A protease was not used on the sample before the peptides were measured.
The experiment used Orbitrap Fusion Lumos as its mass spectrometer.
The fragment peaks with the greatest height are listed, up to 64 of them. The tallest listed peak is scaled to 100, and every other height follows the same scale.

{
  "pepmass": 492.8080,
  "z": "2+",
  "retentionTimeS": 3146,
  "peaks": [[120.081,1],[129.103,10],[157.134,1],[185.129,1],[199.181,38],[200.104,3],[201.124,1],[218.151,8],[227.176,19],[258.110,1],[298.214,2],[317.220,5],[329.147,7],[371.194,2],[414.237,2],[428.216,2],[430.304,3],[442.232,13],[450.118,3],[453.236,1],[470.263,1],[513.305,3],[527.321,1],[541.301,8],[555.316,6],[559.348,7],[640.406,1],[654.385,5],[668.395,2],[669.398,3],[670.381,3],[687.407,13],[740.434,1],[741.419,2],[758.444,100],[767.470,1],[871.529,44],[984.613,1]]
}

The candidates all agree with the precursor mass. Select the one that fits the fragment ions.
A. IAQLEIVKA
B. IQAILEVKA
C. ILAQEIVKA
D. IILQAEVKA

ILAQEIVKA (C). Ion matches (b and y): 9 for A, 6 for B, 12 for C and 7 for D.

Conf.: confident
Interpreted peaks:
  758.444 y7
  871.529 y8
  199.181 a2
  227.176 b2
  687.407 y6
  442.232 int LAQE
  218.151 y2
  559.348 y5
  329.147 int AQE
  555.316 b5
  317.220 y3
  430.304 y4
  670.381 y6-NH3
  200.104 int AQ
  669.398 y6-H2O
  371.194 int QEI
  298.214 b3
  668.395 b6
  741.419 y7-NH3
  470.263 int QEIV
  984.613 parent
  527.321 a5
  201.124 y2-NH3
  157.134 int LA-CO
  185.129 int LA
  258.110 int QE
  740.434 y7-H2O
  767.470 b7
  640.406 a6